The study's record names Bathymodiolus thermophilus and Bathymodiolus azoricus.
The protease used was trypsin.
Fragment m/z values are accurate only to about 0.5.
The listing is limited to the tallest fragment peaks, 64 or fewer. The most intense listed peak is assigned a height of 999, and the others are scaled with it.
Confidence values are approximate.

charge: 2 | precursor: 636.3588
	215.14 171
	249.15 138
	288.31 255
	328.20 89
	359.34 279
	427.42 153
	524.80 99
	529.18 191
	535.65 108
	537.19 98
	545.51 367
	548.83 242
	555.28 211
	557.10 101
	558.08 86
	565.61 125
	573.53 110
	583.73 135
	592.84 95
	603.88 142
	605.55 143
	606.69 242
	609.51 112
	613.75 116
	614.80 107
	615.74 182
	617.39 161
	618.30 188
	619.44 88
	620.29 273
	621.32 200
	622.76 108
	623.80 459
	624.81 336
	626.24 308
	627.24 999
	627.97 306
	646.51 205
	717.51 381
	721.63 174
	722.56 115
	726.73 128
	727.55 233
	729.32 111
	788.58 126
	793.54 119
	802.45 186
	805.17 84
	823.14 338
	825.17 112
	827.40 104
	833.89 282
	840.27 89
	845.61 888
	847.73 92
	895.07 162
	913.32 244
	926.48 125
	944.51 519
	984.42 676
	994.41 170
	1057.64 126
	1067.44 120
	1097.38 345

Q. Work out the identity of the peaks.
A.
* 288.31 = y2 +LR
* 359.34 = y3 +A
* 545.51 = y4 +W
* 646.51 = y5 +T
* 717.51 = y6 +A
* 788.58 = y7 +A
* 845.61 = y8 +G
* 944.51 = y9 +V
* 1057.64 = y10 +I
* 215.14 = b2 +DV
* 328.20 = b3 +I
* 427.42 = b4 +V
* 555.28 = b6 +GA
* 626.24 = b7 +A
* 727.55 = b8 +T
* 984.42 = b10 +WA
* 627.24 = precursor-H2O++

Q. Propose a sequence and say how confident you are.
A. DVIVGAATWALR
Confidence in the match: high
Other possibilities: none found

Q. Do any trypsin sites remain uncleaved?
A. Missed cleavages: none.

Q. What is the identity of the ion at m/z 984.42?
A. The ion b10 gives the peak at m/z 984.42; it corresponds to the first 10 residues (DVIVGAATWA), charge 1+.

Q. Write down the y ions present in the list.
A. y2, y3, y4, y5, y6, y7, y8, y9 and y10.

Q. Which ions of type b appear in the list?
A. b2, b3, b4, b6, b7, b8 and b10.